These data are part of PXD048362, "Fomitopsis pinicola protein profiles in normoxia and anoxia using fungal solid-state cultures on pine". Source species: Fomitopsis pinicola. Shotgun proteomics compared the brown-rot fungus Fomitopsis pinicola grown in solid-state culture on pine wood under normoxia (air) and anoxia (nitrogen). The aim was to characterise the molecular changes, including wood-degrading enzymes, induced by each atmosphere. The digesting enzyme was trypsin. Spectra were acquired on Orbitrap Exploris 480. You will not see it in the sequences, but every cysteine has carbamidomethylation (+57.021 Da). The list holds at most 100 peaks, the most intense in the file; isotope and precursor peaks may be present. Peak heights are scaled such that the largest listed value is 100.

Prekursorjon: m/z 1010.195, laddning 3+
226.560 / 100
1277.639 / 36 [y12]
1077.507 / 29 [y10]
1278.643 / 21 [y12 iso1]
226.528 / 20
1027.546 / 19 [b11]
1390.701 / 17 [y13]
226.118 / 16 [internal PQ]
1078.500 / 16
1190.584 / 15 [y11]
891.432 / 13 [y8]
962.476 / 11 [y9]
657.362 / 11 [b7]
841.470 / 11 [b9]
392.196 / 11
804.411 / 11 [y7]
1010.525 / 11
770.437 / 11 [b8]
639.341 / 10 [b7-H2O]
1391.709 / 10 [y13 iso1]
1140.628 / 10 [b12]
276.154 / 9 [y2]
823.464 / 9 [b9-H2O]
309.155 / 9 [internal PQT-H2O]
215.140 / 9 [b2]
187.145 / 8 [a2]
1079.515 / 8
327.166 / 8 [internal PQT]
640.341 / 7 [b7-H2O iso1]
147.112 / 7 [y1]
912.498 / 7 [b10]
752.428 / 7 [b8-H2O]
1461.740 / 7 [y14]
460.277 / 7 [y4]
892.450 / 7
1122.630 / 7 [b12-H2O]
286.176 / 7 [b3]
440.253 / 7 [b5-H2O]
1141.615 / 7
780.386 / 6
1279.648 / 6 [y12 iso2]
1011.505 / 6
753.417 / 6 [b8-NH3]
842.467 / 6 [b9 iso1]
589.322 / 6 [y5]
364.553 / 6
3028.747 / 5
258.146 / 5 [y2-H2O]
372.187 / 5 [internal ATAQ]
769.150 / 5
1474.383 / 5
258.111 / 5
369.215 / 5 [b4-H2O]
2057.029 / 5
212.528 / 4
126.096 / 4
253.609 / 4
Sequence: TLATAQALAADLPQTTAISLDASNTEALEK
Assignment confidence: 99%
Explained intensity: 63%
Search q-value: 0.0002
Source protein: Saccharopine dehydrogenase [NADP(+), L-glutamate-forming] (FOMPIDRAFT_1026538, S8DL08)
Position in protein: 336-365